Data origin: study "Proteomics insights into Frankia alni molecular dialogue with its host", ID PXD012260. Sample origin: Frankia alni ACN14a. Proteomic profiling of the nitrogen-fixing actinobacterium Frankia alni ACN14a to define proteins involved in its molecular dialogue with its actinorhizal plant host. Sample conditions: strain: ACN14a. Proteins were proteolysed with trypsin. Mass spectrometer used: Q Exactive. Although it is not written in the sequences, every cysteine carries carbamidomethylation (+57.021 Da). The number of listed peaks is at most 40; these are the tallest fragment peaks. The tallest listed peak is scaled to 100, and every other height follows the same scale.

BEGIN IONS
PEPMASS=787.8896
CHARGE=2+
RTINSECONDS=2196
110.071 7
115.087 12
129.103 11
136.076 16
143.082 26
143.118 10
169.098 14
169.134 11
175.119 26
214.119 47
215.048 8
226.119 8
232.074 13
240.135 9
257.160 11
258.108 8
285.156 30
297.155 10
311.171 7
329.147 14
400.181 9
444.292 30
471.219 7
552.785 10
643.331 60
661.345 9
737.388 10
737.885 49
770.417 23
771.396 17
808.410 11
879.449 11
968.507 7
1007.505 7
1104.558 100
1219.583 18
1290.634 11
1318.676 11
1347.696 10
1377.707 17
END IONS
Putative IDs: {"AAAAADPQAFW[Oxidation]AAAAR": "70%", "something else": "30%"}
Neutral mass: 1573.765 Da
Matched peaks:
ion	m/z
a2	115.087
b2	143.082
y1	175.119
b3	214.119
int(PQ)	226.119
a4	257.160
int(AAD)	258.108
b4	285.156
int(PQA)	297.155
int(AAAD)	329.147
b6	471.219
y10(2+)	552.785
y6	661.345
y7	808.410
y8	879.449
y9	1007.505
y10	1104.558
y11	1219.583
y12	1290.634